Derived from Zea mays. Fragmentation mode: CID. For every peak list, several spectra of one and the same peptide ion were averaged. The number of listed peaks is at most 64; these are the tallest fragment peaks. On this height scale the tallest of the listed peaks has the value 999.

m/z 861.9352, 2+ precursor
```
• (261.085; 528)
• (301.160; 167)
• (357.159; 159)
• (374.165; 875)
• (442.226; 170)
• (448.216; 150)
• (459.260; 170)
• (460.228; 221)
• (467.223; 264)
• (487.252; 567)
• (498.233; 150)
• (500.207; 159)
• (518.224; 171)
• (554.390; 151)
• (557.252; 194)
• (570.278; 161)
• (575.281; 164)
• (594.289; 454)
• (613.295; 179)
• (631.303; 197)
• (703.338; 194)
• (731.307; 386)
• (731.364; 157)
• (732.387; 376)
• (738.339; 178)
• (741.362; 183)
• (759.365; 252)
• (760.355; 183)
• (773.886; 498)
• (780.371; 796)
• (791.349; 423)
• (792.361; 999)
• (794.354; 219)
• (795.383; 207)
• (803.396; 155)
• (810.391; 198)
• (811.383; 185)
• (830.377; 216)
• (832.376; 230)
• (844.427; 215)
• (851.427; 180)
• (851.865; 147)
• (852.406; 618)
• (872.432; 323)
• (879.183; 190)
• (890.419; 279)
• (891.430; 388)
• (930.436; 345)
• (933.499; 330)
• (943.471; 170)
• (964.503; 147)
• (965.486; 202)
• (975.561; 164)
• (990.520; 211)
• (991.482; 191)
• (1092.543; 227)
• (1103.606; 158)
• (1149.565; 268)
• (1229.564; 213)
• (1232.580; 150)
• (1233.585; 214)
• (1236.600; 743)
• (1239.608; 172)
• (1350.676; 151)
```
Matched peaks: b_2 261.09 | b_3 374.17 | a_4 459.26 | b_4 487.25 | y_10^2 575.28 | y_4 594.29 | b_6-H2O 613.30 | b_6 631.30 | a_8 731.36 | b_8-H2O 741.36 | b_8 759.37 | y_5 780.37 | y_6 851.43 | b_9 872.43 | b_10 943.47 | y_7 964.50 | y_9 1092.54 | y_10 1149.57 | y_11 1236.60 | b_12-H2O 1239.61
Best match: MELLSGGALAWQQYR 99%
Modifications: none | Elemental formula: C77H119N21O22S | Calculated monoisotopic mass: 1721.8559 Da